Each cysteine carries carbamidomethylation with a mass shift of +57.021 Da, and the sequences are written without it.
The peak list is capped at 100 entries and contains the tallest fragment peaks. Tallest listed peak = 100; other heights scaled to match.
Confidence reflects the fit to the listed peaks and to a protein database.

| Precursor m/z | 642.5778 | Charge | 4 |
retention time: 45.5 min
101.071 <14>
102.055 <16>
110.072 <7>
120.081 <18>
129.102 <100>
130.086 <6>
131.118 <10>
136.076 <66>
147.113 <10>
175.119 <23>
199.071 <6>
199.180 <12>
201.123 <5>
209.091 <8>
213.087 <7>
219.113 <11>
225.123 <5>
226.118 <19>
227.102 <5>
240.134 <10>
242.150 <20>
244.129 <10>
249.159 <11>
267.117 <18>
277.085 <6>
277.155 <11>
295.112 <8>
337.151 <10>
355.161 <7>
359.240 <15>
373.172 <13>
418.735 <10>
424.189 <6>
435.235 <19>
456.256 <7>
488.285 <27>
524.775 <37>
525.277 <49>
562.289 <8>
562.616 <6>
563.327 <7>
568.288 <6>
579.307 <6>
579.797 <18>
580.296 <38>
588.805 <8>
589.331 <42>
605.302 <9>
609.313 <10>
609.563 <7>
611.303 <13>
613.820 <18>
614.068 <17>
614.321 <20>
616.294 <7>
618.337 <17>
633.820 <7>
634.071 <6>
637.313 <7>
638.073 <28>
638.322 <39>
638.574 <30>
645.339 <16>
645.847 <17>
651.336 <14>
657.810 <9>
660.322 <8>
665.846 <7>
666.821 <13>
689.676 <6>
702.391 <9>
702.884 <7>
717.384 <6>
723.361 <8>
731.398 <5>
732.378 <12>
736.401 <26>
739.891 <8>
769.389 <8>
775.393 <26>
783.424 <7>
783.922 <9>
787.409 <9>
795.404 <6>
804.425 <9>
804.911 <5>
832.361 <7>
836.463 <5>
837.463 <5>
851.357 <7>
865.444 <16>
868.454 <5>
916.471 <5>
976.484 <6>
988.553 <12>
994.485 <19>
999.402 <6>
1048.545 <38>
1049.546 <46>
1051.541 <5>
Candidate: DKEKDSEKEKDLKEEFTEALR [very strong]
Elemental formula: C109H179N29O42 | Monoisotopic mass: 2566.2762 Da | Mass error: +2.3 ppm | Explained intensity: 45% | Cleavages seen: 18 of 20 | Order not shown by the fragments: S6-E7, A19-L20
Fragment annotation:
mz,ion
525.277,b13^3
589.331,y5
638.322,prec-NH3^4
638.574,prec-NH3^4 13C
638.073,prec-H2O^4
488.285,y4
775.393,y19^3
736.401,y6
175.119,y1
614.321,y20^4 13C2
994.485,y8
226.118,b2-H2O
613.820,y20^4
120.081,immonium F
614.068,y20^4 13C
618.337,y10^2
865.444,y7
102.055,immonium E
359.240,y3
651.336,y16^3
666.821,b11^2
373.172,b3
611.303,b15^3
732.378,y18^3
244.129,b2
609.313,b10^2
804.425,y13^2
787.409,b13^2
657.810,b11-H2O^2
723.361,b12^2
739.891,y12^2
660.322,b16^3
616.294,b5
832.361,b7
355.161,b3-H2O
689.676,y17^3
795.404,y13-H2O^2
579.307,y14^3
568.288,b14^3
868.454,y14^2
227.102,b2-NH3

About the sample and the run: Sample species: Homo sapiens. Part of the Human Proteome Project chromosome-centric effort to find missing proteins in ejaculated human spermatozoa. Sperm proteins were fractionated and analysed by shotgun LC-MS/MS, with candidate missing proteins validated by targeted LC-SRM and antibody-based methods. Sample details: material: ejaculated spermatozoa. Cleavage enzyme: trypsin. Peptides were fragmented with HCD.